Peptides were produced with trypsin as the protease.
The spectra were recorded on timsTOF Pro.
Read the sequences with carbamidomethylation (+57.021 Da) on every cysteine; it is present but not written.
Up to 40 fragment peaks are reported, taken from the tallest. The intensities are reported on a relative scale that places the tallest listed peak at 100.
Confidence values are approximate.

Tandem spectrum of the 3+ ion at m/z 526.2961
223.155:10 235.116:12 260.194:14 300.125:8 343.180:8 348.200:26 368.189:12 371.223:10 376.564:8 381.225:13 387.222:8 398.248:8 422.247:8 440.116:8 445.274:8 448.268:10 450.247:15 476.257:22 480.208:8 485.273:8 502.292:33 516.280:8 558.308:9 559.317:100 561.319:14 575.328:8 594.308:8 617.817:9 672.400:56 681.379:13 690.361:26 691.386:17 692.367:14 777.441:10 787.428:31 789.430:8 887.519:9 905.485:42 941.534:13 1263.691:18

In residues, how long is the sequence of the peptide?
15 residues in total.

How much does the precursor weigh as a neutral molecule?
The neutral mass is 1575.866 Da, from (m/z − 1.00728) × 3.

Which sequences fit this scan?
SKPHIQVDIGGGQLK
Chance of being right: 99%

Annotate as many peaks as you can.
235.116: PH internal
260.194: y_2
348.200: PHI internal
371.223: y_3-NH3
387.222: b_7-NH3^2
422.247: a_4
445.274: y_4
450.247: b_4
476.257: PHIQ internal
485.273: y_5-NH3
502.292: y_5
559.317: y_6
575.328: PHIQV internal
672.400: y_7
681.379: y_13^2
691.386: b_6
787.428: y_8
905.485: b_8

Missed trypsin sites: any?
Missed sites: 0.

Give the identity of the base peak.
The peak at m/z 559.317 is assigned to y_6, which represents the last 6 residues (GGGQLK), charge 1+.

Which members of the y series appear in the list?
y2, y4, y5, y6, y7, y8 and y13.

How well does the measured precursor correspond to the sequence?
theoretical_mz=526.2984; error=-4.3 ppm.